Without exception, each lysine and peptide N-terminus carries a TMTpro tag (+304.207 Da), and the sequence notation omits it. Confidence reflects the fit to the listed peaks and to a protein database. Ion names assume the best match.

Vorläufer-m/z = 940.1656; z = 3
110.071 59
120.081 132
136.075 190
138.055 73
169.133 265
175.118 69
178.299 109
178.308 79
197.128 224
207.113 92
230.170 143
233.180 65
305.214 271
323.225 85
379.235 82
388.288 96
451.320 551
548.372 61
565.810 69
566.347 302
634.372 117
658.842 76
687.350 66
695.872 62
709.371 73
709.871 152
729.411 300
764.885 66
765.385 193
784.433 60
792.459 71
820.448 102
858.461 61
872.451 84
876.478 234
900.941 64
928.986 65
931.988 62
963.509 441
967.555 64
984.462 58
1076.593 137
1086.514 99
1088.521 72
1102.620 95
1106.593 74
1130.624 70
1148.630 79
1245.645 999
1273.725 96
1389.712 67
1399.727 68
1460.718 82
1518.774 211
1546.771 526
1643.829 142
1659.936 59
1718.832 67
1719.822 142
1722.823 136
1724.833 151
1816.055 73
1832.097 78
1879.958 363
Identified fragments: 451.320 is y1; 566.347 is y2; 729.411 is y3; 876.478 is y4; 963.509 is y5; 1076.593 is y6; 967.555 is b5; 1130.624 is b6; 565.810 is b6²⁺; 1245.645 is b7; 658.842 is b8²⁺; 709.371 is b9²⁺; 1546.771 is b10; 1643.829 is b11; 858.461 is y4-H2O; 1399.727 is b9-H2O; 764.885 is b10-H2O²⁺; 1102.620 is a6; 1518.774 is a10; 169.133 is PV-CO internal; 197.128 is PV internal; 120.081 is Imm-F; 136.075 is Imm-Y; 305.214 is whole tag
Peptide: RLETYYN[+0.9840]ATEPVISFYDK
Posterior probability: 0.99
PTMs: deamidation on N7
Formula: C118[13C]14H198N24[15N]4O39
Explained intensity: 59%
Cleavages seen: 13 of 17
Taxon: Mus musculus
Order not fixed by the main ion series: R1-Y5

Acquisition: The sample was obtained from Mus musculus. Conditions of this sample: strain: C57BL/6J; genotype: wild type; mixed in run: ages 6, 15, 24 and 30 months. The enzyme used for digestion was trypsin. Instrument = Orbitrap Fusion Lumos.